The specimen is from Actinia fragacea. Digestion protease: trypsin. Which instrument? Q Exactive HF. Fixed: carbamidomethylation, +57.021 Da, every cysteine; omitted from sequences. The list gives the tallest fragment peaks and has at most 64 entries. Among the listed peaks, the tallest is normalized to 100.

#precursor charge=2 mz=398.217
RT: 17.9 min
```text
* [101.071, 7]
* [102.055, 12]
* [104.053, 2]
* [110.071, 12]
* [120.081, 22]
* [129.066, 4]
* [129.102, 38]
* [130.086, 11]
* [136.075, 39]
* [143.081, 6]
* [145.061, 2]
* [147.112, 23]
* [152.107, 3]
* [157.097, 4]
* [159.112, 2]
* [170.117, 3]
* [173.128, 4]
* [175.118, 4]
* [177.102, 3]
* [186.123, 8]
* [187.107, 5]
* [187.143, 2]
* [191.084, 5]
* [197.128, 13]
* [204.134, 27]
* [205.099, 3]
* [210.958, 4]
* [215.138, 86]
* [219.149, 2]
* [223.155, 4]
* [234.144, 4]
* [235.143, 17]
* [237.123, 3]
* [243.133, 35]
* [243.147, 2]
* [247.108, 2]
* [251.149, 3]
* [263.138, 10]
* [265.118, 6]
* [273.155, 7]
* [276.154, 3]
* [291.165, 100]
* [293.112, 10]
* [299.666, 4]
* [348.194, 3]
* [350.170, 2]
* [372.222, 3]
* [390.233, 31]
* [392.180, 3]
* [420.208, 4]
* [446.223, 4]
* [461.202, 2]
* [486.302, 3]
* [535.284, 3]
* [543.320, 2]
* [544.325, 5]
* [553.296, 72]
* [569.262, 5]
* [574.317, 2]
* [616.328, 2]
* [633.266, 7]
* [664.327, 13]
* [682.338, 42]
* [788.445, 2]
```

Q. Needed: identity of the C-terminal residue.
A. Lysine, written K.

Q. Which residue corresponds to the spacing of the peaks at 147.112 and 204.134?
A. The two peaks differ by 57.022; this matches glycine (G), residue mass 57.021.

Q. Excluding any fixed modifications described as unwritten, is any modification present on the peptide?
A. No reportable modification.

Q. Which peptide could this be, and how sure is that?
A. LEYVSGK (confidence 0.99)

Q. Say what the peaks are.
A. immonium E at 102.055, y1-H2O at 129.102, y1-NH3 at 130.086, immonium Y at 136.075, internal SG at 145.061, y1 at 147.112, y2-H2O at 186.123, y2-NH3 at 187.107, y2 at 204.134, a2 at 215.138, internal YV-CO at 235.143, b2 at 243.133, internal YV at 263.138, internal EY-CO at 265.118, y3-H2O at 273.155, y3 at 291.165, internal EY at 293.112, internal YVS at 350.170, y4-H2O at 372.222, y4 at 390.233, internal EYV at 392.180, y5-H2O at 535.284, y5 at 553.296, y6-H2O at 664.327, y6 at 682.338

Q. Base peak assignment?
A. m/z 291.165 = y3; the last 3 residues (SGK), charge 1+.

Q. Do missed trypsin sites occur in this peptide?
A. No site was missed.

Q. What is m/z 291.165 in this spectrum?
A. m/z 291.165: y3, the last 3 residues (SGK), charge 1+.

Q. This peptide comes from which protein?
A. Uncharacterized protein LOC116303204 (LOC116303204, A0A6P8INV8, Actinia tenebrosa), residues 86 to 92 (shared; other genes: 1).